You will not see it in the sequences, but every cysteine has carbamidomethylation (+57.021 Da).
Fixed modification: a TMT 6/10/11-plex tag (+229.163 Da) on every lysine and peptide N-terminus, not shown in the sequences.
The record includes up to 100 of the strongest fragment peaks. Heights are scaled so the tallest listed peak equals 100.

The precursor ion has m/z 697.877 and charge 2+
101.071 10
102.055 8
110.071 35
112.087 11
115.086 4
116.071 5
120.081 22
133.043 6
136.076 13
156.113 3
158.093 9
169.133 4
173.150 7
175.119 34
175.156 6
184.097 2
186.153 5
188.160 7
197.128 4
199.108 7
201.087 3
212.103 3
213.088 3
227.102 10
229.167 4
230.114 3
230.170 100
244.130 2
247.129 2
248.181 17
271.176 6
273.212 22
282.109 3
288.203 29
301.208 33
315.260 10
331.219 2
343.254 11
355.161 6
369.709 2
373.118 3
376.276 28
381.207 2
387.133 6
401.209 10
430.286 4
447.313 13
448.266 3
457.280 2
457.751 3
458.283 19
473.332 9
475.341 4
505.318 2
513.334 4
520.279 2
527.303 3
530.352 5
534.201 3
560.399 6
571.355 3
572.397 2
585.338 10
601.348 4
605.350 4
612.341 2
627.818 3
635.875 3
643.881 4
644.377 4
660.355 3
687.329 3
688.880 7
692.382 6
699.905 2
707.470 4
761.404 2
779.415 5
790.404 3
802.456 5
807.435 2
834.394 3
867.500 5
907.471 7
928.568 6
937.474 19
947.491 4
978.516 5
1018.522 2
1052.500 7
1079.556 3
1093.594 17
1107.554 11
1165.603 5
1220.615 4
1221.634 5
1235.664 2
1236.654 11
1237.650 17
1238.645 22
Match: LDFSSQAELR [confident, 99%]
PTMs: only the fixed ones
Formula: C58[13C]4H100N15[15N]O20
Explained intensity: 41%
Protein match: Apolipoprotein B (APOB, A0A8I3S4D1)
Order not fixed by the main ion series: none
Peak assignments: 101.07 -> immonium Q | 102.06 -> immonium E | 112.09 -> immonium R-NH3 | 120.08 -> immonium F | 158.09 -> y1-NH3+ | 175.12 -> y1+ | 230.17 -> cleaved tag | 271.18 -> y2-NH3+ | 288.20 -> y2+ | 315.26 -> a1+ | 343.25 -> b1+ | 430.29 -> a2+ | 458.28 -> b2+ | 605.35 -> b3+ | 692.38 -> b4+ | 761.40 -> b5-H2O+ | 779.42 -> b5+ | 790.40 -> y7+ | 907.47 -> b6+ | 937.47 -> y8+ | 978.52 -> b7+ | 1052.50 -> y9+ | 1079.56 -> a8+ | 1107.55 -> b8+
Probably mixed in: APECFLAK/2 at m/z 697.40, with 376.28 -> y1+ | 447.31 -> y2+ | 527.30 -> b3+ | 560.40 -> y3+ | 687.33 -> b4+ | 707.47 -> y4+ | 867.50 -> y5+ | 947.49 -> b6+ | 1018.52 -> b7+ | 1093.59 -> y7+

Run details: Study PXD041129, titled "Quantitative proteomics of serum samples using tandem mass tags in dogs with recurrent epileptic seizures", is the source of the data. The sample was sourced from Canis lupus. Serum proteomes of dogs were compared across four groups: healthy controls, idiopathic epilepsy with antiepileptic medication, idiopathic epilepsy without medication, and structural epilepsy. Samples were labeled with TMT six-plex and pooled with an internal standard. Protease used: trypsin. MS instrument: Q Exactive.